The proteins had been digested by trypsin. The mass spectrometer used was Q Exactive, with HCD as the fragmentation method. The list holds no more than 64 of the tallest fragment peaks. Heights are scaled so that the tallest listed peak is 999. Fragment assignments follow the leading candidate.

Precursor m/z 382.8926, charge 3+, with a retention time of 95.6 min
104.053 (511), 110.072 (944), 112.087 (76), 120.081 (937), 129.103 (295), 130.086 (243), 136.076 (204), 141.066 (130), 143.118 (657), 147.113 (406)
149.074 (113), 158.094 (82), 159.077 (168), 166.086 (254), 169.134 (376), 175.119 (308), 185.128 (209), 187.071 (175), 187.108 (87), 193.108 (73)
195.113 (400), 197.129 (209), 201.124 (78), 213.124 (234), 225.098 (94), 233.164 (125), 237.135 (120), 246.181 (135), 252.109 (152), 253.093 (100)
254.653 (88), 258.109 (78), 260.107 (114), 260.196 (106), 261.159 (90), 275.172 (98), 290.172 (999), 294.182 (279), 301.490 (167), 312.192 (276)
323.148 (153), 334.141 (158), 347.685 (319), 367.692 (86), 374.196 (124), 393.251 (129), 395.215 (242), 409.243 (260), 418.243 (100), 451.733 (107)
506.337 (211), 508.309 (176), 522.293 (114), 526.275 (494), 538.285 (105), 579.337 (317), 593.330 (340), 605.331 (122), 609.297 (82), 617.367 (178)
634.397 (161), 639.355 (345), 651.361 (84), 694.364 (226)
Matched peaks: y1 +K = 147.113; y3 +AG = 275.172; y6 +GGH = 526.275; y7 +I = 639.355; y9²⁺ +PV = 418.243; b2 +[+26.0157]-VS = 213.124; b3 +V = 312.192; b4 +P = 409.243; b5 +V = 508.309; y1-H2O = 129.103; y1-NH3 = 130.086; y2-NH3 = 187.108; b2-H2O = 195.113; b3-H2O = 294.182; a2 = 185.128; GGH internal = 252.109; GGHA internal = 323.148; Imm-H = 110.072
Possible sequences: {"[+26.0157]-VSVPVIGGHAGK": "high"}
Mods: an acetaldehyde adduct on the N-terminus; Calculated mass: 1145.6557 Da; Precursor error: +0.2 ppm; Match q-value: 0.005; Order not shown by the fragments: V1-S2, G7-H9, A10-G11